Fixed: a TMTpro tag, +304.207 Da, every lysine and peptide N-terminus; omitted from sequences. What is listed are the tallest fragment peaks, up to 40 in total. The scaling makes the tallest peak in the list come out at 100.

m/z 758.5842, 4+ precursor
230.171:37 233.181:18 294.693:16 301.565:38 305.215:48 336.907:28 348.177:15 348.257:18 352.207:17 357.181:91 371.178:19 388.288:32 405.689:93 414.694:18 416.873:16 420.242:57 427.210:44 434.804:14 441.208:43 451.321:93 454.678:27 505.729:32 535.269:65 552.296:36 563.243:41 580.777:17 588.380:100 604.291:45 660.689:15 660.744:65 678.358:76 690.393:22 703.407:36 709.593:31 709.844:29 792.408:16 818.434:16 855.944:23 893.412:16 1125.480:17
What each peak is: {"451.321": "y1", "588.380": "y2", "294.693": "y2(2+)", "703.407": "y3", "352.207": "y3(2+)", "818.434": "y4", "690.393": "y6(2+)", "855.944": "y9(2+)", "420.242": "b1", "535.269": "b2", "604.291": "b3-H3PO4", "371.178": "b4-H3PO4(2+)", "454.678": "b5-H3PO4(2+)", "792.408": "DEKD internal", "305.215": "tag ion"}
Best match: DDS(ph)HS(ph)AEDSEDEKDDHK, probable; alternatively DDS(ph)HSAEDS(ph)EDEKDDHK, unlikely
Error: +4.2 ppm; Matched intensity: 41%; Cleavages seen: 8 of 16; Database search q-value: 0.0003; From protein: Nuclear ubiquitous casein and cyclin-dependent kinase substrate 1 (Nucks1, Q80XU3); Protein positions: 71-87; Organism: Mus musculus; Observed mass: 3030.308 Da

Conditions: Origin (species): Mus musculus. Sample conditions: material: brain. The protein sample was treated with trypsin for digestion. Measured on Q Exactive HF (HCD).